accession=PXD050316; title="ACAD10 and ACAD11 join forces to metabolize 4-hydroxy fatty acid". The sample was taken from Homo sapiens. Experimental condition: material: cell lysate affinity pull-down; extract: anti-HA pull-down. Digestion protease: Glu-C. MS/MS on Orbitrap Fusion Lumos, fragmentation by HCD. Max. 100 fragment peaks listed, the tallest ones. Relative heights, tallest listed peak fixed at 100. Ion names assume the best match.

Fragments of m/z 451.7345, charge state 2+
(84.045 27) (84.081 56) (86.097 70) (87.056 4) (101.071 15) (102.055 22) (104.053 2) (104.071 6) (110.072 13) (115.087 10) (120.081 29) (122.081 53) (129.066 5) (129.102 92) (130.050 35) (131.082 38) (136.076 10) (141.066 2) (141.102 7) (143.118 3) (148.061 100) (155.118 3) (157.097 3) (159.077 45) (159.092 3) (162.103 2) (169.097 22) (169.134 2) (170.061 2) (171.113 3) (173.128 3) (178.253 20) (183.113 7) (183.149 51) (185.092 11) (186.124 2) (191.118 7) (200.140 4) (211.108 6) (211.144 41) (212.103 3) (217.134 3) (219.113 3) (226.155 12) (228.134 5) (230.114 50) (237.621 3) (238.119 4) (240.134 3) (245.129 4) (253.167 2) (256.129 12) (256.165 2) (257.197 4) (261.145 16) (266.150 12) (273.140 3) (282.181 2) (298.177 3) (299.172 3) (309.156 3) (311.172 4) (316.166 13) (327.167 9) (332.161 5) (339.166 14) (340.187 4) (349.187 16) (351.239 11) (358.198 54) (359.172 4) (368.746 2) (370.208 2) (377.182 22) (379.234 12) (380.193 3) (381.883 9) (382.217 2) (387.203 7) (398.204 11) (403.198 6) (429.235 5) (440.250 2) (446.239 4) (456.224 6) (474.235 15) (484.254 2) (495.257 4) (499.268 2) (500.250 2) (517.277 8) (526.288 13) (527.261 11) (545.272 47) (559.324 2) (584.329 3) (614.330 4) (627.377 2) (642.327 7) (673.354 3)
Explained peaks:
ion	m/z
y(1)	148.061
y(2)	261.145
y(3)	358.198
y(4)	429.235
y(5)	526.288
y(6)	673.354
b(2)	159.077
b(3)	230.114
b(4)	377.182
b(5)	474.235
b(6)	545.272
b(7)	642.327
y(1)-H2O	130.050
y(3)-H2O	340.187
b(2)-H2O	141.066
b(3)-H2O	212.103
b(4)-H2O	359.172
b(5)-H2O	456.224
b(6)-H2O	527.261
a(2)	131.082
a(4)	349.187
a(5)	446.239
a(6)	517.277
a(7)	614.330
internal-PA-CO	141.102
internal-PA	169.097
internal-PI-CO	183.149
internal-AF-CO	191.118
internal-PI	211.144
internal-FP-CO	217.134
internal-AF	219.113
internal-FP	245.129
internal-PAP	266.150
internal-API	282.181
internal-AFP	316.166
internal-PAPI	379.234
internal-AAFP	387.203
imm E-H2O	84.045
imm L/I	86.097
imm E	102.055
imm F	120.081
Candidate: SAAFPAPIE
Estimated probability: 99%
Alternative assignments: nothing close
PTMs: none
Precursor mass error: -0.1 ppm
Share of listed intensity explained: 63%
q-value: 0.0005
Observed mass: 901.454 Da
Order not fixed by the main ion series: S1-A2